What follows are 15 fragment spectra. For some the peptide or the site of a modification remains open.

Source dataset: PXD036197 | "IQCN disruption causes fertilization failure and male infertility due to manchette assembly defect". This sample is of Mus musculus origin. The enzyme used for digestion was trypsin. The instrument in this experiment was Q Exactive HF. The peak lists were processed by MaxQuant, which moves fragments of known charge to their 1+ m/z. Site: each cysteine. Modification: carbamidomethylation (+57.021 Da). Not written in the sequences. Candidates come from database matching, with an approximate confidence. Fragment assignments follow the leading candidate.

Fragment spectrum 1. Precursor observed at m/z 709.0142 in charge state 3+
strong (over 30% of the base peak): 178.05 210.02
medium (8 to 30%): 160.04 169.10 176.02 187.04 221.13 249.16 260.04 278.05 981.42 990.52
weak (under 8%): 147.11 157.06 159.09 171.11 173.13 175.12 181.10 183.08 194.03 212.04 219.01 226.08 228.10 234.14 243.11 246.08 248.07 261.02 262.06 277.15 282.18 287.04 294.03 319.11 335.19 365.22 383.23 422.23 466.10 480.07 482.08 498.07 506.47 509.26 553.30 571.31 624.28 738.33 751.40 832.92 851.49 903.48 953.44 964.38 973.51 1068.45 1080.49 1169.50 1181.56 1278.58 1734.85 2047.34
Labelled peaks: a2+ 249.16 | y9+ 981.42 | y5+ 509.26 | y7+ 738.33 | b2+ 277.15 | y1+ 147.11 | y12+ 1278.58 | y6+ 624.28 | y3+ 335.19 | y4+ 422.23 | y10+ 1080.49 | y9-NH3+ 964.38 | y2+ 234.14
Rank 1: YLPAITSTPTVNENDSSTSK
Estimated confidence: 0.90
Theoretical neutral mass: 2124.0223 Da; Error: -0.7 ppm; Protein: Pericentriolar material 1 protein (Pcm1, Q9R0L6); Position in protein: 786-805; Protein's organism: Mus musculus

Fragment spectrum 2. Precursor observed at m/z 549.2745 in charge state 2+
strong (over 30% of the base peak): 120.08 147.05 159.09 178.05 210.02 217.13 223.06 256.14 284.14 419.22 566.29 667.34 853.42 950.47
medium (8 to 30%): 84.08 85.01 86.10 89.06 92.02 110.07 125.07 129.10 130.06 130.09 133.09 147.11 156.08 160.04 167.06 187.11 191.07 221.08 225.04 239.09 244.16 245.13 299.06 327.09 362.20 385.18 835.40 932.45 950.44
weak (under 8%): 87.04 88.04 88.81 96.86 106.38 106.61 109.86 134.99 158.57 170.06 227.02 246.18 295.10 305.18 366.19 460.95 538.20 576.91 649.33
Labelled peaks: Imm-F 120.08 | y7+ 667.34 | y8+ 853.42 | y9+ 950.47 | y6+ 566.29 | a2+ 217.13 | internal PW 284.14 | Imm-W 159.09 | y5+ 419.22 | internal PW-CO 256.14 | y9-H2O+ 932.45 | b2+ 245.13 | Imm-K-NH3 84.08 | y1+ 147.11 | y1-NH3+ 130.09 | y1-H2O+ 129.10 | y4+ 362.20 | y7-H2O+ 649.33 | y3+ 305.18
Rank 1: FPWTFGGGTK
Estimated confidence: 0.99
Theoretical neutral mass: 1096.5342 Da; Error: +0.2 ppm; Protein: Anti-myosin immunoglobulin light chain variable region (Q9JL84); Position in protein: 94-103; Protein's organism: Mus musculus

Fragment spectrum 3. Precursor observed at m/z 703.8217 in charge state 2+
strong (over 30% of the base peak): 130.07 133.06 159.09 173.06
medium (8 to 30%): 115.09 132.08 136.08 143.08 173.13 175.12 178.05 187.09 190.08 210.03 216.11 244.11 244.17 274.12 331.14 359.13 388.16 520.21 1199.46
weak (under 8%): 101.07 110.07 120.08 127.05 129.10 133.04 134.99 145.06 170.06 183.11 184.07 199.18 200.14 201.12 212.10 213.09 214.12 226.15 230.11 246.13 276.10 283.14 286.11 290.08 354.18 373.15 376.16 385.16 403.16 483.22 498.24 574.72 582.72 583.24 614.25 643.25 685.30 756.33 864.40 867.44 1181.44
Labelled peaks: y2+ 244.17 | Imm-H 110.07 | Imm-F 120.08 | a1+ 101.07 | y2-H2O+ 226.15 | y1-H2O+ 129.10 | b4+ 354.18 | Imm-C(cam) 133.04
Rank 1: QAPGM(+15.99)CFAFHPK
Estimated confidence: 0.60
Also possible: something unlisted, probability 0.40

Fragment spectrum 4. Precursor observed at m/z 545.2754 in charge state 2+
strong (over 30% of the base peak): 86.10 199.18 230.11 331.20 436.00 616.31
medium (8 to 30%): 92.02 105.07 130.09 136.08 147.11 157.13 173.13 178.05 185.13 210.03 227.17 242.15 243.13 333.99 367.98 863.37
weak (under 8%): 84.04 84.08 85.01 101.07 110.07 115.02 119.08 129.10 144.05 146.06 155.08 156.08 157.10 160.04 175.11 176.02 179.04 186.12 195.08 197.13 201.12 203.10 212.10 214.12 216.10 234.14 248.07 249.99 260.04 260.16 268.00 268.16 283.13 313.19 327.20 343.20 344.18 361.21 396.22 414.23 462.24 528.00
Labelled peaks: Imm-L/I 86.10 | a2+ 199.18 | y3+ 331.20 | y6+ 616.31 | b2+ 227.17 | y1-NH3+ 130.09 | y8+ 863.37 | y1+ 147.11 | internal IS-CO 173.13 | y2+ 234.14 | Imm-K-NH3 84.08 | internal IS 201.12 | y1-H2O+ 129.10 | internal PG 155.08 | internal SC 248.07 | y3-H2O+ 313.19 | y4+ 462.24
Rank 1: LISCPGMPSK
Estimated confidence: 0.99
Theoretical neutral mass: 1088.5358 Da; Error: +0.4 ppm; Protein: ATP-dependent RNA helicase DDX4 (Ddx4, Q61496); Position in protein: 436-445; Protein's organism: Mus musculus

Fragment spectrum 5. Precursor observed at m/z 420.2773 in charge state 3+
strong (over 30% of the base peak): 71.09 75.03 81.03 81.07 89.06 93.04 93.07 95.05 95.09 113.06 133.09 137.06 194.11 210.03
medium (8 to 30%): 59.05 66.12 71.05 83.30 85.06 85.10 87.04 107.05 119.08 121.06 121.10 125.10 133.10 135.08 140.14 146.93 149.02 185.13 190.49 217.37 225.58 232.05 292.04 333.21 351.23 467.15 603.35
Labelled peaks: b2+ 185.13
Rank 1: LALTM(+15.99)LIKIVK
Estimated confidence: 0.60
Also possible: something unlisted, probability 0.40

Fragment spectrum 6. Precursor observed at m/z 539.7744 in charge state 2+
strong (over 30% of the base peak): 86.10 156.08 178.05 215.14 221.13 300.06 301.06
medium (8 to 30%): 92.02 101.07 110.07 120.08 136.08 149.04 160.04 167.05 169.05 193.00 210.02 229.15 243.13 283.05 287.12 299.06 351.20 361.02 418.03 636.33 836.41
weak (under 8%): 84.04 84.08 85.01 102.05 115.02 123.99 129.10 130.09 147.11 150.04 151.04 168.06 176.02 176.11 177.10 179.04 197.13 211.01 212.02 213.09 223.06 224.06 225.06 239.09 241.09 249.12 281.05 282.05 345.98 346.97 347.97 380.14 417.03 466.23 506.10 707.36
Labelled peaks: Imm-L/I 86.10 | a2+ 215.14 | Imm-F 120.08 | b2+ 243.13 | y8+ 836.41 | y3+ 351.20 | y6+ 636.33 | Imm-E-H2O 84.04 | y1+ 147.11 | y1-H2O+ 129.10 | Imm-E 102.05 | y4+ 466.23 | Imm-K-NH3 84.08 | y1-NH3+ 130.09
Rank 1: LEEAGLDGFK
Estimated confidence: 0.99
Theoretical neutral mass: 1077.5342 Da; Error: +0.0 ppm; Protein: Sperm acrosome-associated protein 5 (Spaca5, A2AE20); Position in protein: 33-42; Protein's organism: Mus musculus

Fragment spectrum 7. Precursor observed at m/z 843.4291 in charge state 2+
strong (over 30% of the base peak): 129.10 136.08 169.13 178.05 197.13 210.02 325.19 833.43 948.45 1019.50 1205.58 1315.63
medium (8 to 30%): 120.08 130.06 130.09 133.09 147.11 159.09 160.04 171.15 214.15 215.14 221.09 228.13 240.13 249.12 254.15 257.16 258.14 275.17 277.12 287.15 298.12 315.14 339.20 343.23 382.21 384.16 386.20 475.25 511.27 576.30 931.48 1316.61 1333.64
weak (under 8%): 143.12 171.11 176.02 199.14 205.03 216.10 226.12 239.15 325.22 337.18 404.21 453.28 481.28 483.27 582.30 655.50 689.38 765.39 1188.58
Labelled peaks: internal PVQ 325.19 | internal VP-CO 169.13 | y10+ 1019.50 | y11+ 1205.58 | y8+ 833.43 | internal VP 197.13 | y9+ 948.45 | a2+ 129.10 | y12-H2O+ 1315.63 | y5+ 576.30 | y4+ 475.25 | y2-NH3+ 258.14 | y2+ 275.17 | Imm-W 159.09 | b3+ 254.15 | y12-NH3+ 1316.61 | y1+ 147.11 | y2-H2O+ 257.16 | y12+ 1333.64 | internal PVQW 511.27 | y3-H2O+ 386.20 | internal LT 215.14 | y1-NH3+ 130.09 | internal QW-CO 287.15 | internal QW 315.14 | internal VQ 228.13 | y3+ 404.21 | a5+ 453.28 | y6+ 689.38 | b5+ 481.28 | internal PVQWA 582.30 | y14++ 765.39
Rank 1: GVPVQWADGSLTAEQK
Estimated confidence: 0.99
Theoretical neutral mass: 1684.8420 Da; Error: +0.9 ppm; Protein: Junctional cadherin 5-associated protein (Jcad, Q5DTX6); Position in protein: 925-940; Protein's organism: Mus musculus

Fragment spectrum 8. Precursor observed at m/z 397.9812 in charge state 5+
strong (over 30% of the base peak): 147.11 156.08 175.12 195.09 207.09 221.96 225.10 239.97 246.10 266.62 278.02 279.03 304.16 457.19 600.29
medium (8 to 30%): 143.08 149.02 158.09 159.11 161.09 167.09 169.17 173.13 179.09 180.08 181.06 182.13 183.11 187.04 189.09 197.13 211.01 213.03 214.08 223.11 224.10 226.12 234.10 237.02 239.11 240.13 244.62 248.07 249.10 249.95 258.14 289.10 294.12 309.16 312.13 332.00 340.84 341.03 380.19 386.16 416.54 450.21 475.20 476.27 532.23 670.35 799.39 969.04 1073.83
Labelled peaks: b2+ 225.10 | b2-H2O+ 207.09 | y1+ 147.11 | b4-H2O+ 457.19 | b3-H2O+ 294.12 | b3+ 312.13 | y2-H2O+ 258.14 | b4+ 475.20 | y4+ 476.27 | y6+ 670.35 | y7+ 799.39
Rank 1: HSSYSCQVTHEGHTVEK
Estimated confidence: 0.90
Theoretical neutral mass: 1984.8697 Da; Error: -0.1 ppm

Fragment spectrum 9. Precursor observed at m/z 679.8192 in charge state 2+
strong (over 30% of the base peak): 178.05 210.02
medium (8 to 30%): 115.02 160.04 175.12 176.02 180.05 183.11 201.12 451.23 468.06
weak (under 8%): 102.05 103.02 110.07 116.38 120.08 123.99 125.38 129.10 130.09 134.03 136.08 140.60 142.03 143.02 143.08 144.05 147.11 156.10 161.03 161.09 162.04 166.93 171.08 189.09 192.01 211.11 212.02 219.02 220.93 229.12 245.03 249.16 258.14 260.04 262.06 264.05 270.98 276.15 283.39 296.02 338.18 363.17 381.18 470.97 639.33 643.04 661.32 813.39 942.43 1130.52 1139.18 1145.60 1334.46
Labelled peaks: a2+ 201.12 | y7+ 813.39 | Imm-Y 136.08 | y10+ 1130.52 | y1+ 147.11 | y2-H2O+ 258.14 | b2+ 229.12 | y8+ 942.43 | b2-H2O+ 211.11 | a1+ 102.05 | y1-NH3+ 130.09 | y1-H2O+ 129.10 | y5+ 639.33 | y2+ 276.15
Rank 1: EVSTESSSYIEK
Estimated confidence: 0.99
Theoretical neutral mass: 1357.6249 Da; Error: -0.8 ppm; Protein: Acrosomal protein KIAA1210 (Kiaa1210, E9Q0C6); Position in protein: 672-683; Protein's organism: Mus musculus

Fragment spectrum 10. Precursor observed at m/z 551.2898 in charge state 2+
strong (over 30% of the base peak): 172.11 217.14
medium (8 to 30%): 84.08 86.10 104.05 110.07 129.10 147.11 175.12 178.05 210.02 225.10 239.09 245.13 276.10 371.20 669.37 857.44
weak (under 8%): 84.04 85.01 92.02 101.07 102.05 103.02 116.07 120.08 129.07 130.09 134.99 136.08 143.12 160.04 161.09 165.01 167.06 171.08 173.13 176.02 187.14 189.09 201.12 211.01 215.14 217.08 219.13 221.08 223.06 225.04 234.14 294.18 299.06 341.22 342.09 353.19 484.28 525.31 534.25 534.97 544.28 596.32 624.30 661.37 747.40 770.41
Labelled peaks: a2+ 217.14 | Imm-L/I 86.10 | y8+ 857.44 | Imm-M 104.05 | Imm-H 110.07 | y1-H2O+ 129.10 | y3+ 371.20 | b2+ 245.13 | Imm-K-NH3 84.08 | y1+ 147.11 | y6+ 669.37 | internal HS 225.10 | y1-NH3+ 130.09 | y7+ 770.41 | Imm-Q-NH3 84.04 | y2+ 234.14 | y3-H2O+ 353.19 | internal ST 189.09 | Imm-Q 101.07 | internal ST-H2O 171.08 | internal ST-CO 161.09 | y4+ 484.28 | internal IS 201.12 | internal IS-CO 173.13
Rank 1: MISTGQLHSK
Estimated confidence: 0.99
Theoretical neutral mass: 1100.5648 Da; Error: +0.2 ppm; Protein: Acrosomal protein KIAA1210 (Kiaa1210, E9Q0C6); Position in protein: 927-936; Protein's organism: Mus musculus

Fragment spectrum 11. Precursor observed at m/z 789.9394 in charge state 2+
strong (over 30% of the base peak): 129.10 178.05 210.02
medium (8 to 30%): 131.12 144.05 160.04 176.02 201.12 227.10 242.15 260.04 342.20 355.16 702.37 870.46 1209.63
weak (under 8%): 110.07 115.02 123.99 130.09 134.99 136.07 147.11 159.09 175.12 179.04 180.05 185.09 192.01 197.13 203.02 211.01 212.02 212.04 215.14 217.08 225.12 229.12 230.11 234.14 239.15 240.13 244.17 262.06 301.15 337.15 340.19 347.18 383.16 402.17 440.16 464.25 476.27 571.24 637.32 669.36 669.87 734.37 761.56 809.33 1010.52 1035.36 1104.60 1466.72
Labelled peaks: y1-H2O+ 129.10 | y11+ 1209.63 | y8+ 870.46 | b2+ 242.15 | y6+ 702.37 | y1+ 147.11 | y4+ 476.27 | b2-NH3+ 225.12 | y2+ 234.14 | y12++ 669.36 | y1-NH3+ 130.09
Rank 1: IQKPELPAPELESK
Estimated confidence: 0.99
Theoretical neutral mass: 1577.8665 Da; Error: -1.4 ppm; Protein: EF-hand domain-containing protein 1 (Efhc1, Q9D9T8); Position in protein: 535-548; Protein's organism: Mus musculus

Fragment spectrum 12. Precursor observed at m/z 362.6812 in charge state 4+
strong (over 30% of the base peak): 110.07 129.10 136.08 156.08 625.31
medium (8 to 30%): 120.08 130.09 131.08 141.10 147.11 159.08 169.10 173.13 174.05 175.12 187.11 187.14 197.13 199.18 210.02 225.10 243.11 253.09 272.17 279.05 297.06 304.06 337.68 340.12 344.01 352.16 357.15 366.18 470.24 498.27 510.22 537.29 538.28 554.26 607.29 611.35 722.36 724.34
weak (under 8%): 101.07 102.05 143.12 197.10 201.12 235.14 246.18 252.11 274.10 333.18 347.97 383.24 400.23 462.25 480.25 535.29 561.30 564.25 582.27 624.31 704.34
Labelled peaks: Imm-H 110.07 | y1+ 175.12 | a2+ 131.08 | y4+ 537.29 | b2+ 159.08 | y2+ 272.17 | y9++ 538.28 | y5++ 337.68 | y3+ 400.23 | b3+ 274.10 | Imm-Q 101.07
Rank 1: SADVSLNSHHQPR
Estimated confidence: 0.99
Theoretical neutral mass: 1446.6964 Da; Error: -0.5 ppm; Protein: Predicted gene, 56924 (Gm56924, A0A8V5KY98); Position in protein: 116-128; Protein's organism: Mus musculus

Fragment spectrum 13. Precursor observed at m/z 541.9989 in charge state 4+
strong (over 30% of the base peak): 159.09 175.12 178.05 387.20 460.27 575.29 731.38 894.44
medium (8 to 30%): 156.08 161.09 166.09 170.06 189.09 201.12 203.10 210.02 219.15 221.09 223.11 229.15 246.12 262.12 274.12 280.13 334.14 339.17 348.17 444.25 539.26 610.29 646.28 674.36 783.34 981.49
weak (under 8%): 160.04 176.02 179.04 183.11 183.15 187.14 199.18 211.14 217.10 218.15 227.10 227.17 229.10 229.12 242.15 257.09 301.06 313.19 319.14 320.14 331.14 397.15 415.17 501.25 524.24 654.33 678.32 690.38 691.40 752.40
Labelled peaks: y3+ 387.20 | Imm-W 159.09 | y1+ 175.12 | y6+ 646.28 | b2+ 274.12 | y5++ 280.13 | y7+ 783.34 | a2+ 246.12 | internal SWG 331.14 | internal HSGD 397.15
Rank 1: WSWGSPLHGSSSIHSGDPDR
Estimated confidence: 0.90
Theoretical neutral mass: 2163.9722 Da; Error: -2.6 ppm; Protein: Ensconsin (Map7, O88735); Position in protein: 160-179; Protein's organism: Mus musculus

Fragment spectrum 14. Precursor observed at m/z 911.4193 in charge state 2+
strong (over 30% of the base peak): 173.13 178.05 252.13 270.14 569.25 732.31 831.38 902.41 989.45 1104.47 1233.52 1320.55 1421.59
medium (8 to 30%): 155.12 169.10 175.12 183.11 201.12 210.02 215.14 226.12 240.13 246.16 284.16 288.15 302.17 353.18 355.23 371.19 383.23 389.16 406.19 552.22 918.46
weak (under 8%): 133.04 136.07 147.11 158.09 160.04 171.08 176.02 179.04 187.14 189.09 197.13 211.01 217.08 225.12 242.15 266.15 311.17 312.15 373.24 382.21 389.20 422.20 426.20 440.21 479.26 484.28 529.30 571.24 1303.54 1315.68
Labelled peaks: y5+ 732.31 | y4+ 569.25 | prec-H2O++ 902.41 | y3+ 406.19 | y1+ 175.12 | internal TTV-H2O 284.16 | b2+ 215.14 | internal TTV 302.17 | y3-NH3+ 389.16 | y2+ 246.16 | y4-NH3+ 552.22 | b2-H2O+ 197.13 | Imm-Y 136.07 | a2+ 187.14 | y1-NH3+ 158.09 | Imm-C(cam) 133.04
Rank 1: ITTVDTADTATYYCAR
Estimated confidence: 0.90
Theoretical neutral mass: 1820.8251 Da; Error: -0.6 ppm; Protein: Immunoglobulin heavy variable 8-13 (Ighv8-13, A0A075B5Y0); Position in protein: 84-99; Protein's organism: Mus musculus

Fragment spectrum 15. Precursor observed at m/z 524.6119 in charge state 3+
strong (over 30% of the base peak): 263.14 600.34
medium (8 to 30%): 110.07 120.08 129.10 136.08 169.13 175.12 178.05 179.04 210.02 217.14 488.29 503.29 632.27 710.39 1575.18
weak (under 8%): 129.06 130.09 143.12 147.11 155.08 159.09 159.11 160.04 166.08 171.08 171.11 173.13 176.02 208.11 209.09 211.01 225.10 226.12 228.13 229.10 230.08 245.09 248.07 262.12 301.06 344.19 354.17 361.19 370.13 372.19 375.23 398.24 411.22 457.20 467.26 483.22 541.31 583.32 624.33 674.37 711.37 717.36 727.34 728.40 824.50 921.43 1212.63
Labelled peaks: y6+ 600.34 | y5+ 503.29 | y1+ 175.12 | a2+ 217.14 | b7+ 632.27 | y7-H2O+ 710.39 | y7-NH3+ 711.37 | y7+ 728.40 | internal GGL 228.13 | internal QPGA 354.17 | y3+ 375.23 | y6-NH3+ 583.32 | internal PGA 226.12 | b8-H2O+ 727.34 | internal GLVQ 398.24
Rank 1: LMESGGGLVQPGASLR
Estimated confidence: 0.90
Theoretical neutral mass: 1570.8137 Da; Error: +0.1 ppm; Protein: Immunoglobulin heavy variable 7-4 (Ighv7-4, A0A0A6YXL5); Position in protein: 23-38; Protein's organism: Mus musculus